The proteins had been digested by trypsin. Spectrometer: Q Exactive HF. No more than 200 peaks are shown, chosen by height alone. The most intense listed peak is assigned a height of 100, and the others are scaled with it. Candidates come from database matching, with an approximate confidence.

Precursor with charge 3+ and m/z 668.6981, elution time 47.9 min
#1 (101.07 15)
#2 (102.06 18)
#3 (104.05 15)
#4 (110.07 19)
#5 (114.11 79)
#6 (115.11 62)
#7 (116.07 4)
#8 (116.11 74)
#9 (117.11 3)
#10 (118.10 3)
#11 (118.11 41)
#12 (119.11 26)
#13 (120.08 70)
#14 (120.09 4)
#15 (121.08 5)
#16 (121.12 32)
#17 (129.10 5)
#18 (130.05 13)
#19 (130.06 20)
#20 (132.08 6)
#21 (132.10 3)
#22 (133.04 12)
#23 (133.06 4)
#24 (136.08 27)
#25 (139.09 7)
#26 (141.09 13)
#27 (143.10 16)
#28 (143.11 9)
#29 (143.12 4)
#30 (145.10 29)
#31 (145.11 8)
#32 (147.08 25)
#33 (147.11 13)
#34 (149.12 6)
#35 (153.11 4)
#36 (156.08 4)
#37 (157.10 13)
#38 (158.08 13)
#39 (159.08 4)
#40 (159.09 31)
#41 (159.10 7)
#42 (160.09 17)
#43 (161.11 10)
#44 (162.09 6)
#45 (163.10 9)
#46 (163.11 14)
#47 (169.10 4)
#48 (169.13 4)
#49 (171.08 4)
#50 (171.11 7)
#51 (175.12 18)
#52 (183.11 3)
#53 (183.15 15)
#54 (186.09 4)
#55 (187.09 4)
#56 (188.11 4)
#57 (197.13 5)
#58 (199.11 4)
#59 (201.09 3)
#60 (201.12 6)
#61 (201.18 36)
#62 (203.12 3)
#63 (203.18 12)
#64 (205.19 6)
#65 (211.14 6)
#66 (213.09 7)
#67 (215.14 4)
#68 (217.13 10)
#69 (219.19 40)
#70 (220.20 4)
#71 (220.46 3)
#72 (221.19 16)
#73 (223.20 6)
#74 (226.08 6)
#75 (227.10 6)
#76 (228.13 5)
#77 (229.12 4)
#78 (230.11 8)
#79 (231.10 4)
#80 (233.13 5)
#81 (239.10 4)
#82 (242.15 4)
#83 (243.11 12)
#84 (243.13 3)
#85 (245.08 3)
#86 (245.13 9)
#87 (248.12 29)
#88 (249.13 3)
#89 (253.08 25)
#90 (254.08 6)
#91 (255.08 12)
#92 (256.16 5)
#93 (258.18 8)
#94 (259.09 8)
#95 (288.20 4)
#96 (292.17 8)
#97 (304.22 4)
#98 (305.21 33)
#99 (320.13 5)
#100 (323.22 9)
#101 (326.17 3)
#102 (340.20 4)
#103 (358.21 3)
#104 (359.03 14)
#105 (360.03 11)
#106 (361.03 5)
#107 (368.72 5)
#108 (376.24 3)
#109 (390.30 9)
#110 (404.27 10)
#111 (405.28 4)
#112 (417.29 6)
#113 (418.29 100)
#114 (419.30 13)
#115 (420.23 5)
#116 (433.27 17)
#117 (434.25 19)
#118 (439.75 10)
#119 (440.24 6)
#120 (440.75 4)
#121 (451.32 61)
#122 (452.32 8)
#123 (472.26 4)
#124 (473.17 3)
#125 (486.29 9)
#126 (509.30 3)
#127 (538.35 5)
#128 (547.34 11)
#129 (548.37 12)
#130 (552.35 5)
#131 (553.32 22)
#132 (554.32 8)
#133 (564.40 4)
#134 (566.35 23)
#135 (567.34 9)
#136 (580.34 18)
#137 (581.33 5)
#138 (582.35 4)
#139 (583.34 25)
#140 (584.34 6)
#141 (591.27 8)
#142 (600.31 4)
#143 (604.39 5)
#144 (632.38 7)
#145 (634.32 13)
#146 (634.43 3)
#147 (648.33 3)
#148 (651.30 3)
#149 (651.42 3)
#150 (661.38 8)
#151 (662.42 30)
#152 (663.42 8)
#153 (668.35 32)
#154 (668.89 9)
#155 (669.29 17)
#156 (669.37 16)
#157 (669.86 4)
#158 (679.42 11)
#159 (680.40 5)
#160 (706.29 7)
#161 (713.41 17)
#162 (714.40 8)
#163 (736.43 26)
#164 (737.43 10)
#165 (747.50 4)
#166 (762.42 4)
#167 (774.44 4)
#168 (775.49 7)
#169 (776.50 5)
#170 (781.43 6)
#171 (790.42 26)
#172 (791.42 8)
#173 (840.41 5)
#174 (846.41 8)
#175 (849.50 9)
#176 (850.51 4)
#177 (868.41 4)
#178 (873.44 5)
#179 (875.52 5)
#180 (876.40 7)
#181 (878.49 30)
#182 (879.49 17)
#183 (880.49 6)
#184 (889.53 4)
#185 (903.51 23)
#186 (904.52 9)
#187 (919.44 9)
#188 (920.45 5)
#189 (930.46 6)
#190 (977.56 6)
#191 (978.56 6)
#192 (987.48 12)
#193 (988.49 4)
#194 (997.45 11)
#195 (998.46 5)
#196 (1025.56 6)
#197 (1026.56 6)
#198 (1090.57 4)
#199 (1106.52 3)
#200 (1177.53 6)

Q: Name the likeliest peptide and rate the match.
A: [iTRAQ8plex]-LPFINQGGC[Carbamidomethyl]FDK[iTRAQ8plex]
Confidence in the match: high

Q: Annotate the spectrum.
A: 451.32 [y1], 566.35 [y2], 713.41 [y3], 873.44 [y4], 930.46 [y5], 987.48 [y6], 418.29 [b1], 662.42 [b3], 775.49 [b4], 889.53 [b5], 390.30 [a1], 101.07 [Imm-Q], 133.04 [Imm-C(cam)], 114.11 [reporter], 115.11 [reporter], 116.11 [reporter], 117.11 [reporter], 118.10 [reporter], 118.11 [reporter], 119.11 [reporter], 121.12 [reporter], 419.30 [b1 M+1], 452.32 [y1 M+1], 567.34 [y2 M+1], 663.42 [b3 M+1], 988.49 [y6 M+1]
Probably mixed in: [iTRAQ8plex]-QFVGLQFPIDHQLR (3+, m/z 668.04): 175.12 [y1], 288.20 [y2], 553.32 [y4], 580.34 [b2], 736.43 [b4], 781.43 [y6], 878.49 [y7], 1025.56 [y8]